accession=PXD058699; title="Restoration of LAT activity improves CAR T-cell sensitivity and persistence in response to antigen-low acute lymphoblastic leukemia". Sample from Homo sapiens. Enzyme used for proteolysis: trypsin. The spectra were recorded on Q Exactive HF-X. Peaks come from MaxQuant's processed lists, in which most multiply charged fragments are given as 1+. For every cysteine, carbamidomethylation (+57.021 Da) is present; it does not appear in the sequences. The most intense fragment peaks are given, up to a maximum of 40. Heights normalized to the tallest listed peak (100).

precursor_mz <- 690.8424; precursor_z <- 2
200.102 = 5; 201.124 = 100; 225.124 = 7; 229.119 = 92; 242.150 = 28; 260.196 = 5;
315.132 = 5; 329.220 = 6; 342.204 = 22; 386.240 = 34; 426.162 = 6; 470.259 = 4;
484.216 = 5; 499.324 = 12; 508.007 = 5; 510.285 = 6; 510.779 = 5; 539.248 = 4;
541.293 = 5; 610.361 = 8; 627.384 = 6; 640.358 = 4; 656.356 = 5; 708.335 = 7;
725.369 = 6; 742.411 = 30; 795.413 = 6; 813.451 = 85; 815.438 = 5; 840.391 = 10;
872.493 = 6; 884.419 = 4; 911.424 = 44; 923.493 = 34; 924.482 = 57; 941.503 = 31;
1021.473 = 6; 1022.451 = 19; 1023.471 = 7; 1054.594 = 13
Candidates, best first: {"DLLQADQLGS[+79.9663]LK": "99%"}
Intensity explained: 77%
Cleavages seen: 7 of 11
Protein match: Nuclear pore complex protein Nup133 (NUP133, Q8WUM0)
Protein positions: 1124-1135
Species: Homo sapiens
Stretches of unproven order: D1-L2, Q7-L8, G9-S10, L11-K12
Identified fragments: 200.102 = int(QA); 201.124 = a2+; 229.119 = b2+; 242.150 = int(LQ); 260.196 = y2+; 315.132 = int(QAD); 329.220 = y3-H3PO4+; 342.204 = b3+; 386.240 = y4-H3PO4+; 470.259 = b4+; 484.216 = y4+; 499.324 = y5-H3PO4+; 541.293 = b5+; 627.384 = y6-H3PO4+; 708.335 = y6-NH3+; 725.369 = y6+; 742.411 = y7-H3PO4+; 813.451 = y8-H3PO4+; 840.391 = y7+; 911.424 = y8+; 941.503 = y9-H3PO4+; 1021.473 = y9-H2O+; 1022.451 = y9-NH3+; 1054.594 = y10-H3PO4+